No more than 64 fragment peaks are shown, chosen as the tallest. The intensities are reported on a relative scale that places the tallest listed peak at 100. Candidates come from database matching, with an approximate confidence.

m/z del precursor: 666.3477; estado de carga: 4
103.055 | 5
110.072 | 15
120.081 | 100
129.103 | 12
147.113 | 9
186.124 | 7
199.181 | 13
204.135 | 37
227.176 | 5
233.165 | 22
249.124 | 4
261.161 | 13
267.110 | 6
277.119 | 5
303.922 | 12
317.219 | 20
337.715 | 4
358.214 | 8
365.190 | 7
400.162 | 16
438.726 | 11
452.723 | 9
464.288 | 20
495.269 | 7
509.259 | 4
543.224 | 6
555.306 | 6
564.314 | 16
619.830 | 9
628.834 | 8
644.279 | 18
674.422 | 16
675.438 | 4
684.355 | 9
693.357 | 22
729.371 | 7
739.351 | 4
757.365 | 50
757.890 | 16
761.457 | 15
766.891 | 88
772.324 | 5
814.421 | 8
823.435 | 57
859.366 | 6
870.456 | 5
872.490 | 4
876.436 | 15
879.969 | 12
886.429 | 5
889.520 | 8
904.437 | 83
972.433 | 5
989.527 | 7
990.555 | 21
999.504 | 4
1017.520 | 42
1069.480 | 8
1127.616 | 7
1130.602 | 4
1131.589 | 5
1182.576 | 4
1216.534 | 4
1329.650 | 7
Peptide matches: {"FDHPFLFIIFEEHTQSPIFLGK": "99%"}
PTMs: none
Matched intensity: 91%
Bonds covered: 17 of 21
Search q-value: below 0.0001
Source protein: Alpha-1-antitrypsin 1-1 (Serpina1a, P07758)
Precursor neutral mass: 2661.362 Da
Peak identities:
- Imm-F, 120.081
- y13++, 766.891
- b7, 904.437
- y14++, 823.435
- b6, 757.365
- b8, 1017.520
- y2, 204.135
- int FL-CO, 233.165
- y12++, 693.357
- y9, 990.555
- y4, 464.288
- y3, 317.219
- b5, 644.279
- b3, 400.162
- y13-H2O++, 757.890
- y6, 674.422
- y10++, 564.314
- y7, 761.457
- a7, 876.436
- Imm-H, 110.072
- int FL, 261.161
- int II-CO, 199.181
- y15++, 879.969
- y1-H2O, 129.103
- y1, 147.113
- y11-H2O++, 619.830
- b7++, 452.723
- y12-H2O++, 684.355
- y8, 889.520
- y11++, 628.834
- y14-H2O++, 814.421
- int PFL, 358.214
- a8, 989.527
- int HPFL, 495.269
- a6, 729.371
- y2-H2O, 186.124
- y10, 1127.616
- int EH, 267.110
- y10-H2O++, 555.306
- int FEEH, 543.224
- int II, 227.176
- b7-H2O, 886.429
- int FE, 277.119
- b8++, 509.259
- b6-H2O, 739.351
- y8-NH3, 872.490
- int FE-CO, 249.124
- b9, 1130.602
- y6++, 337.715
- b8-H2O, 999.504

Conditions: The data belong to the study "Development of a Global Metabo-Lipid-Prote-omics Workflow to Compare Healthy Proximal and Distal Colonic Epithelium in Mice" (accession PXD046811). The origin of the sample is Mus musculus. Recorded for this sample: genotype: wild type; health: healthy. The sample was digested using trypsin. The spectra come from Q Exactive HF-X, and fragmentation was by HCD.